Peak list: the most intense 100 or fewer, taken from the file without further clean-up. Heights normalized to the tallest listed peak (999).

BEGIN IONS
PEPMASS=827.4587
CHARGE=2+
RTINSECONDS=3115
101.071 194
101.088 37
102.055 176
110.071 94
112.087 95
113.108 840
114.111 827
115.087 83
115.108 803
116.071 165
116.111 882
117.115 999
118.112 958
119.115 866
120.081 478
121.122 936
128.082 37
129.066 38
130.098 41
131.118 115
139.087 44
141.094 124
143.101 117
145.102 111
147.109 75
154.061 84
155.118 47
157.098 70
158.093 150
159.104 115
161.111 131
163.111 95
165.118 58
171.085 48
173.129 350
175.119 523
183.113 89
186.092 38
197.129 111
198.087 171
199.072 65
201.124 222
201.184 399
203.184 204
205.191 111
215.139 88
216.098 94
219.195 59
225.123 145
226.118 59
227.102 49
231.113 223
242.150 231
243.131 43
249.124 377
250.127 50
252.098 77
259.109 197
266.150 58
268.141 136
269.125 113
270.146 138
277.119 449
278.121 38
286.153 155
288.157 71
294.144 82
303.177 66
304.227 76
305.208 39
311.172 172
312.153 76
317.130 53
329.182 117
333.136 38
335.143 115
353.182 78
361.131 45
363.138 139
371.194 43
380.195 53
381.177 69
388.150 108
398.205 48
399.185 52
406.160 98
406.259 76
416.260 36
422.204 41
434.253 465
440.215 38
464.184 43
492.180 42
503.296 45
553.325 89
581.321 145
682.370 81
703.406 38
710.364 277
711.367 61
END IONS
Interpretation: (itraq8)-EFELQSLSLQR
Conf.: 99%
Mods: an iTRAQ 8-plex tag on the N-terminus; Chemical formula: C66[13C]7H120N19[15N]O23; Calculated mass: 1652.9040 Da; Precursor mass error: -0.7 ppm; Share of listed intensity explained: 58%; Cleavages seen: 8 of 10; Measured neutral mass: 1652.903 Da; Order not fixed by the main ion series: L4-Q5, S6-L7
Annotated peaks: y(1) at 175.119; y(2) at 303.177; y(3) at 416.260; y(4) at 503.296; y(6) at 703.406; b(1) at 434.253; b(2) at 581.321; b(3) at 710.364; y(1)-NH3 at 158.093; y(2)-NH3 at 286.153; a(1) at 406.259; a(2) at 553.325; a(3) at 682.370; int SLS-H2O at 270.146; int SLS at 288.157; int LQS-H2O at 311.172; int LQS at 329.182; int ELQ-H2O at 353.182; int ELQ at 371.194; imm. Q at 101.071; imm. E at 102.055; imm. R-NH3 at 112.087; cleaved tag at 305.208; reporter at 113.108; reporter at 114.111; reporter at 115.108; reporter at 116.111; reporter at 117.115; reporter at 118.112; reporter at 119.115; reporter at 121.122; b(3) 13C at 711.367

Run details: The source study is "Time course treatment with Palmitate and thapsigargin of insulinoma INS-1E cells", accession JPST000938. This one is from Rattus rattus. Digested with trypsin. Fragmentation: HCD; instrument: LTQ Orbitrap Velos.